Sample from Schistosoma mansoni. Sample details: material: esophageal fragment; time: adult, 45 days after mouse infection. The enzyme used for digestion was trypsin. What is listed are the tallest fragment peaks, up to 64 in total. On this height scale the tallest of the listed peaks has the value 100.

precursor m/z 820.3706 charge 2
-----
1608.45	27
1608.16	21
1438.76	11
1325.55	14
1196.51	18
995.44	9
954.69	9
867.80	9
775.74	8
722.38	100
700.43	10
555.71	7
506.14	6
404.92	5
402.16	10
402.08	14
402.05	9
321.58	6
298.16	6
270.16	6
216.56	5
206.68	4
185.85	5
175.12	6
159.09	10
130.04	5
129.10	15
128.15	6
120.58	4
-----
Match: WKESNGVQDEYER [0.90]
Modifications: none; Formula: C70H102N20O26; Calculated monoisotopic mass: 1638.7274 Da; Error: -0.5 ppm; Matched intensity: 17%; Backbone bonds with an ion: 4 of 12; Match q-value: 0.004; Precursor neutral mass: 1638.727 Da
Peak annotations: {"175.12": "y1", "995.44": "y8", "1196.51": "y10", "1325.55": "y11", "298.16": "b2-NH3", "159.09": "imm W"}